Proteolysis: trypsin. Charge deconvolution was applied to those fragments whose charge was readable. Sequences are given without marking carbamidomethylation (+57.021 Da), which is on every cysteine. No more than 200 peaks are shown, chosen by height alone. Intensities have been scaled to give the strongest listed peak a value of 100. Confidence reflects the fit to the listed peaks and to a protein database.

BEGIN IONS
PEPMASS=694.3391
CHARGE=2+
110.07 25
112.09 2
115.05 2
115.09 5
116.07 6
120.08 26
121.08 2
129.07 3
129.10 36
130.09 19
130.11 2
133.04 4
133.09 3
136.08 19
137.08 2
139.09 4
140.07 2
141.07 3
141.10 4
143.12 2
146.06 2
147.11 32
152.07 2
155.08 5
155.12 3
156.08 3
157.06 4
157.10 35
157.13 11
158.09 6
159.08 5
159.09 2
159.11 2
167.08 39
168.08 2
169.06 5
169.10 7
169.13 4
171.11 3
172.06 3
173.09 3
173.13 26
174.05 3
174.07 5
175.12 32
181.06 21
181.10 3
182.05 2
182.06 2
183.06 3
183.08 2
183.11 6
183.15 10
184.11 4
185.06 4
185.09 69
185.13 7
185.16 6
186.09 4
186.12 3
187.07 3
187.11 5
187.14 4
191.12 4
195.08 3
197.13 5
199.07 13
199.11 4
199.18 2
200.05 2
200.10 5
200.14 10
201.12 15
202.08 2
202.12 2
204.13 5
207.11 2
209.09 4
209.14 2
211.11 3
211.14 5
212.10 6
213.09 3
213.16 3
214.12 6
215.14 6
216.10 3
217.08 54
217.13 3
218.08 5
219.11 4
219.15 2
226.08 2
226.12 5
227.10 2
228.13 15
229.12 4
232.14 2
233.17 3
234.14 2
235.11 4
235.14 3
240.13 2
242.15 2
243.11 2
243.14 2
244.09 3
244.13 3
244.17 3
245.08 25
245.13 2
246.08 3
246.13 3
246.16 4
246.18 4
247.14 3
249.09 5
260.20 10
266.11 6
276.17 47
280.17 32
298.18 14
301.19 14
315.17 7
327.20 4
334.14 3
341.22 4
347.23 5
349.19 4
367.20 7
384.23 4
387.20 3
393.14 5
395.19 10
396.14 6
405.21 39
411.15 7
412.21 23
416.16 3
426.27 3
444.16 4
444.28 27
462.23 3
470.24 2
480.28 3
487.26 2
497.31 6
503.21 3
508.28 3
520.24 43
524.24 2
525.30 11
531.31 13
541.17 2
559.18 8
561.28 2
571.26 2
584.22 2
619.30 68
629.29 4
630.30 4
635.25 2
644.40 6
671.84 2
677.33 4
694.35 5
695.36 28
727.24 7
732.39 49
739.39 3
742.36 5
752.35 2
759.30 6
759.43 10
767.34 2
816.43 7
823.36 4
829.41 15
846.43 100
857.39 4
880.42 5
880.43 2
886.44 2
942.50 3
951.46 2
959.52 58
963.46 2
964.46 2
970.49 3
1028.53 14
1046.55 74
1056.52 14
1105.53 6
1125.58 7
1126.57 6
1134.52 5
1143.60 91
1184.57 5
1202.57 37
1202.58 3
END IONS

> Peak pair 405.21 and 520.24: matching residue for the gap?
Observed 115.03, residue mass 115.03, matched to aspartate (D).

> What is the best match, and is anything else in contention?
DEPSLNLVDETR
Confidence in the match: 0.99
Next best: n/a

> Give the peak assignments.
y7 = 846.43, y10 = 1143.60, y9 = 1046.55, internal-PS = 185.09, y5 = 619.30, y8 = 959.52, a2 = 217.08, y6 = 732.39, y2 = 276.17, y4 = 520.24, y3 = 405.21, internal-PS-18 = 167.08, internal-PS-28 = 157.10, y1 = 175.12, internal-PSL-18 = 280.17, internal-SL-28 = 173.13, b2 = 245.08, y7-17 = 829.41, internal-SL = 201.12, internal-LN = 228.13, internal-PSL = 298.18, y9-18 = 1028.53, internal-PSLNL = 525.30, internal-LN-28 = 200.14, internal-SLN = 315.17, b4-18 = 411.15, y10-18 = 1125.58, internal-SL-18 = 183.11, y1-17 = 158.09, internal-LV-28 = 185.16, a2 isotope = 218.08, internal-EP-28 = 199.11, internal-PS isotope = 186.09, internal-EP-18 = 209.09, internal-LNL = 341.22, internal-NLV = 327.20, y3-18 = 387.20, y8-17 = 942.50, y4-17 = 503.21, b2 isotope = 246.08, internal-LV = 213.16, internal-EP = 227.10, R-17 immonium = 112.09, b5-18 = 524.24, internal-PS-18 isotope = 168.08, b7-17 = 752.35

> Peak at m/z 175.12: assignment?
The annotation at m/z 175.12 is y1, which stands for the last residue (R), charge 1+.

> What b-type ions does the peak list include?
b2.

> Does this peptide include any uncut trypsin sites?
No missed cleavages.